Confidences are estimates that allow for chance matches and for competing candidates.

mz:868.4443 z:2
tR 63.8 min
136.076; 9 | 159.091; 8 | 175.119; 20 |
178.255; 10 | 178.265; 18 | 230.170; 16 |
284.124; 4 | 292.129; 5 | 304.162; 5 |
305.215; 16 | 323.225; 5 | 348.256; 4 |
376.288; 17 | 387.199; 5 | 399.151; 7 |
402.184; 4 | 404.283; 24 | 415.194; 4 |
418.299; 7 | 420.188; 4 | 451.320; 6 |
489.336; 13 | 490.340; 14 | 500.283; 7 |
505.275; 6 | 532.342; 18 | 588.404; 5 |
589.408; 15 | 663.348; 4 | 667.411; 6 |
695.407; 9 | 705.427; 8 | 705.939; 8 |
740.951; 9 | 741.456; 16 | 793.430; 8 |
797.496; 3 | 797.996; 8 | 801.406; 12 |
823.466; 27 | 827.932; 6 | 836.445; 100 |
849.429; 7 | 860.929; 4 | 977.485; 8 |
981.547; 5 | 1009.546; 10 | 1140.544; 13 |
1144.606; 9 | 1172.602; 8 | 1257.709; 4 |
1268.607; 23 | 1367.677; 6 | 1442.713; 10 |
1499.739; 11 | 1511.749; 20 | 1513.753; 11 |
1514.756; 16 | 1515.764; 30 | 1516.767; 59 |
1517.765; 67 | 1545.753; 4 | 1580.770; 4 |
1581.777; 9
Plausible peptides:
* (tmtpro)-VQYQWYLM(ox)ER [0.99]
Chemical formula: C74[13C]7H119N17[15N]2O21S | Monoisotopic mass: 1734.8724 Da | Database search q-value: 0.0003 | From protein: NADH dehydrogenase [ubiquinone] 1 alpha subcomplex subunit 1 (Ndufa1, O35683) | Position in protein: 41-50 | Organism: Mus musculus | Observed mass: 1734.874 Da
Marked peaks:
136.076; 9 [immonium Y] | 159.091; 8 [immonium W] | 175.119; 20 [y1] |
178.255; 10 [unassigned] | 178.265; 18 [unassigned] | 230.170; 16 [unassigned] |
284.124; 4 [unassigned] | 292.129; 5 [unassigned] | 304.162; 5 [y2] |
305.215; 16 [tag ion] | 323.225; 5 [unassigned] | 348.256; 4 [unassigned] |
376.288; 17 [a1] | 387.199; 5 [y3-CH4SO] | 399.151; 7 [unassigned] |
402.184; 4 [unassigned] | 404.283; 24 [b1] | 415.194; 4 [unassigned] |
418.299; 7 [unassigned] | 420.188; 4 [unassigned] | 451.320; 6 [unassigned] |
489.336; 13 [unassigned] | 490.340; 14 [unassigned] | 500.283; 7 [y4-CH4SO] |
505.275; 6 [unassigned] | 532.342; 18 [b2] | 588.404; 5 [unassigned] |
589.408; 15 [unassigned] | 663.348; 4 [y5-CH4SO] | 667.411; 6 [a3] |
695.407; 9 [b3] | 705.427; 8 [unassigned] | 705.939; 8 [unassigned] |
740.951; 9 [unassigned] | 741.456; 16 [unassigned] | 793.430; 8 [unassigned] |
797.496; 3 [unassigned] | 797.996; 8 [unassigned] | 801.406; 12 [unassigned] |
823.466; 27 [b4] | 827.932; 6 [unassigned] | 836.445; 100 [parent-CH4SO 2+] |
849.429; 7 [y6-CH4SO] | 860.929; 4 [unassigned] | 977.485; 8 [y7-CH4SO] |
981.547; 5 [a5] | 1009.546; 10 [b5] | 1140.544; 13 [y8-CH4SO] |
1144.606; 9 [a6] | 1172.602; 8 [b6] | 1257.709; 4 [unassigned] |
1268.607; 23 [y9-CH4SO] | 1367.677; 6 [unassigned] | 1442.713; 10 [unassigned] |
1499.739; 11 [unassigned] | 1511.749; 20 [unassigned] | 1513.753; 11 [unassigned] |
1514.756; 16 [unassigned] | 1515.764; 30 [unassigned] | 1516.767; 59 [unassigned] |
1517.765; 67 [unassigned] | 1545.753; 4 [unassigned] | 1580.770; 4 [unassigned] |
1581.777; 9 [unassigned]

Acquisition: Species sampled: Mus musculus. Sample conditions: material: heart. Digest: trypsin. These are HCD spectra acquired on Orbitrap Fusion Lumos.